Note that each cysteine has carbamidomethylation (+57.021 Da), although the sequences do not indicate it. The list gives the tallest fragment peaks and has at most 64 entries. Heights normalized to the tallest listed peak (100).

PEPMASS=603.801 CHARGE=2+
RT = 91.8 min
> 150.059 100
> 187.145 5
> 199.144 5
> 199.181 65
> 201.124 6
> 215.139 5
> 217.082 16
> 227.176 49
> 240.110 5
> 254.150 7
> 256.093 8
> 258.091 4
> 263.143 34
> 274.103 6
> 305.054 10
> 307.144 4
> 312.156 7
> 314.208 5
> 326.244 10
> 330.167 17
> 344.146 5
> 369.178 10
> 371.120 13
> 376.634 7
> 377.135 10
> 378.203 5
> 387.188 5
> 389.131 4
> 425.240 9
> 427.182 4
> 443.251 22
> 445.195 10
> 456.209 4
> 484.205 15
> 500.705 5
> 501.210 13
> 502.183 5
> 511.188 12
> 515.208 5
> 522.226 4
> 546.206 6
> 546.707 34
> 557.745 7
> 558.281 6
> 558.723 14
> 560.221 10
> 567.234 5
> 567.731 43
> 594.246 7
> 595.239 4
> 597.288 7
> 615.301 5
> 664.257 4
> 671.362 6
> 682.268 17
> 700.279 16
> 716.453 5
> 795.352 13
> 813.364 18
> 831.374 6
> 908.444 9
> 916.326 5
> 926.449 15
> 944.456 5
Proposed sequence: LISELDDGTLM, 99%
Molecular formula: C51H87N11O20S
Calculated mass: 1205.5850 Da
Intensity explained: 46%
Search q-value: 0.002
Protein's organism: Mus musculus
Precursor neutral mass: 1205.587 Da
Peak identities:
> 150.059 100 y1
> 187.145 5 none
> 199.144 5 none
> 199.181 65 a2
> 201.124 6 none
> 215.139 5 none
> 217.082 16 none
> 227.176 49 b2
> 240.110 5 none
> 254.150 7 none
> 256.093 8 int(DGT-H2O)
> 258.091 4 none
> 263.143 34 y2
> 274.103 6 int(DGT)
> 305.054 10 none
> 307.144 4 none
> 312.156 7 int(ISE-H2O)
> 314.208 5 b3
> 326.244 10 none
> 330.167 17 int(ISE)
> 344.146 5 int(LDD)
> 369.178 10 none
> 371.120 13 none
> 376.634 7 none
> 377.135 10 none
> 378.203 5 none
> 387.188 5 int(DGTL)
> 389.131 4 int(DDGT)
> 425.240 9 b4-H2O
> 427.182 4 none
> 443.251 22 b4
> 445.195 10 int(SELD)
> 456.209 4 none
> 484.205 15 none
> 500.705 5 none
> 501.210 13 none
> 502.183 5 none
> 511.188 12 none
> 515.208 5 none
> 522.226 4 none
> 546.206 6 none
> 546.707 34 none
> 557.745 7 none
> 558.281 6 none
> 558.723 14 none
> 560.221 10 none
> 567.234 5 none
> 567.731 43 none
> 594.246 7 none
> 595.239 4 none
> 597.288 7 none
> 615.301 5 none
> 664.257 4 none
> 671.362 6 b6
> 682.268 17 none
> 700.279 16 none
> 716.453 5 none
> 795.352 13 none
> 813.364 18 none
> 831.374 6 none
> 908.444 9 none
> 916.326 5 none
> 926.449 15 b9-H2O
> 944.456 5 b9

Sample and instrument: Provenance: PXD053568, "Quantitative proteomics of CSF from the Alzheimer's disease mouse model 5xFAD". Species sampled: Mus musculus. Recorded for this sample: material: cerebrospinal fluid. The sample was digested using trypsin. Measured on Q Exactive HF (HCD).